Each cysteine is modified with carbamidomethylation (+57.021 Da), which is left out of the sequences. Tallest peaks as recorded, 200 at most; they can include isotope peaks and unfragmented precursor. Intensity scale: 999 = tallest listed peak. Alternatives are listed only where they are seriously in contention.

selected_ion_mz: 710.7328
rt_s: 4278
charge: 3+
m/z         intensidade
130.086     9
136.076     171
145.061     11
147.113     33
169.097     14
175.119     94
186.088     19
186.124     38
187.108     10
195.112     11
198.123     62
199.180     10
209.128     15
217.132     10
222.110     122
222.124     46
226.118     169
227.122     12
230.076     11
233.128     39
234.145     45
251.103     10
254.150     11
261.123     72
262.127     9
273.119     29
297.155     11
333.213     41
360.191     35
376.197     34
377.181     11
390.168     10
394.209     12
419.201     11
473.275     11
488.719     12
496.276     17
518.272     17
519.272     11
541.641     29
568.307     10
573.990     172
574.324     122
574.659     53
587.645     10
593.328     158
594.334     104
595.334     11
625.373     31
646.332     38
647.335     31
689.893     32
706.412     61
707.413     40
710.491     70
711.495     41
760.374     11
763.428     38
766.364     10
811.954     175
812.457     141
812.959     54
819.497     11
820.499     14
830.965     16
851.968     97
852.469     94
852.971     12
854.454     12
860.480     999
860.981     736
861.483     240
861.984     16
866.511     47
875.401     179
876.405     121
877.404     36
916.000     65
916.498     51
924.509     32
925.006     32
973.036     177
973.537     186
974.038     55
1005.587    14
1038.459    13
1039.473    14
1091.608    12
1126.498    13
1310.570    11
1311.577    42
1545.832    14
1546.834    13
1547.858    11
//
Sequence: GKPQPPFEQVRPALPALER (confidence 0.99)
Chemical formula: C97H156N28O26
Error: +0.9 ppm
Intensity explained: 61%
Cleavages seen: 10 of 18
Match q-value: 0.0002
Residues whose order the peaks leave open: G1-K2, Q9-R11, P12-A16, L17-E18
Fragment annotation: 175.12 = y1, 209.13 = y3^2, 866.51 = y8, 625.37 = y11^2, 689.89 = y12^2, 763.43 = y13^2, 811.95 = y14^2, 860.48 = y15^2, 924.51 = y16^2, 973.04 = y17^2, 186.12 = b2, 568.31 = y5-NH3, 1005.59 = y9-NH3, 851.97 = y15-NH3^2, 916.00 = y16-NH3^2, 169.10 = b2-NH3, 394.21 = b4-NH3, 195.11 = int. PP, 198.12 = int. PQ-CO, 226.12 = int. PQ, 227.12 = int. PQ 13C, 812.46 = y14^2 13C, 812.96 = y14^2 13C2, 852.47 = y15-NH3^2 13C, 852.97 = y15-NH3^2 13C2, 860.98 = y15^2 13C, 861.48 = y15^2 13C2, 861.98 = y15^2 13C3, 916.50 = y16-NH3^2 13C, 925.01 = y16^2 13C, 973.54 = y17^2 13C, 974.04 = y17^2 13C2

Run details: Sampled organism(s): Cajanus cajan. Conditions of this sample: material: leaf. Digestion enzyme: trypsin. MS used: Q Exactive HF.